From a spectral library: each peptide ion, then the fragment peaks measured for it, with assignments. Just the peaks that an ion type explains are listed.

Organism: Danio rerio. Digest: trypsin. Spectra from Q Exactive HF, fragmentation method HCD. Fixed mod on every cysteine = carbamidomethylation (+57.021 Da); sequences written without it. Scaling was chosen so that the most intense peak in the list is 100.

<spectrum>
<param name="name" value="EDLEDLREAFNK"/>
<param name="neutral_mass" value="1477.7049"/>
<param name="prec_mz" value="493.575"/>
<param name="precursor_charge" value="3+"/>
<masses>120.081 129.103 130.086 147.113 217.083 245.077 261.157 358.160 439.250 496.765 561.286 617.830</masses>
<heights>46 48 19 25 52 100 16 28 39 22 34 13</heights>
<assignment>"immonium F" "y1-18" "y1-17" "y1" "a2" "b2" "y2" "b3" "y7(2+)" "y8(2+)" "y9(2+)" "y10(2+)"</assignment>
</spectrum>
Confidence in the match: secure, 99%